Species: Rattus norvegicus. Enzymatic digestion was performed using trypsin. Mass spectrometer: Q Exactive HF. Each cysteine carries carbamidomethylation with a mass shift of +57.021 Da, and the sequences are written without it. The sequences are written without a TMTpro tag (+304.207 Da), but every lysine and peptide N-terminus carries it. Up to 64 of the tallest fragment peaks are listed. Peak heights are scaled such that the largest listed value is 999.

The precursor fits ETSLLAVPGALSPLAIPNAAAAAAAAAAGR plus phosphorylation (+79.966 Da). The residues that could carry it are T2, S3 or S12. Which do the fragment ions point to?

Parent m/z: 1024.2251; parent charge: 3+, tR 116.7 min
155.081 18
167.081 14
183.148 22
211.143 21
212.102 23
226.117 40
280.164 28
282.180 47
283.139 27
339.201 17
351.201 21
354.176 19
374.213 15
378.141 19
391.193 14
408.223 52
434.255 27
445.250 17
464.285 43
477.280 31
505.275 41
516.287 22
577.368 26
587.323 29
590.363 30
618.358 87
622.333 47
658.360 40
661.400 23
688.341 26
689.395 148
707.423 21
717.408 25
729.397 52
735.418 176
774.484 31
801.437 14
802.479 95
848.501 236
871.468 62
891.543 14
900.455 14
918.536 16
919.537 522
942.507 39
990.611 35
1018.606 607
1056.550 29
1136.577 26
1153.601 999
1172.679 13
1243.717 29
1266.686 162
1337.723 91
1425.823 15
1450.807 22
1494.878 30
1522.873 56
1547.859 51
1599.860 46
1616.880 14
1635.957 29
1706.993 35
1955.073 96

b5 at 848.501, b6 at 919.537 and b7 at 1018.606 can be explained by S12 but not by S3. b5 at 848.501, b6 at 919.537 and b7 at 1018.606 can be explained by S12 but not by T2. The modification is on S12: ETSLLAVPGALS[+79.9663]PLAIPNAAAAAAAAAAGR.

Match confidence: 99%
Interpreted peaks: PG internal at 155.081, PL-CO internal at 183.148, PL internal at 211.143, PN internal at 212.102, PGA internal at 226.117, PLA internal at 282.180, PNA internal at 283.139, PGAL internal at 339.201, PNAA internal at 354.176, y4 at 374.213, LS[+79.9663]P internal at 378.141, b1 at 434.255, y5 at 445.250, y6 at 516.287, y7 at 587.323, b3 at 622.333, y8 at 658.360, a4 at 707.423, b4-H2O at 717.408, y9 at 729.397, b4 at 735.418, b5 at 848.501, y11 at 871.468, a6 at 891.543, b6 at 919.537, y12 at 942.507, a7 at 990.611, b7 at 1018.606, y13 at 1056.550, y14-NH3 at 1136.577, y14 at 1153.601, b9 at 1172.679, b10 at 1243.717, y15 at 1266.686, y16 at 1337.723, b12-H3PO4 at 1425.823, y17 at 1450.807, b13-H3PO4 at 1522.873, y18 at 1547.859, y19-H3PO4 at 1616.880, b14-H3PO4 at 1635.957, b15-H3PO4 at 1706.993, y23-H3PO4 at 1955.073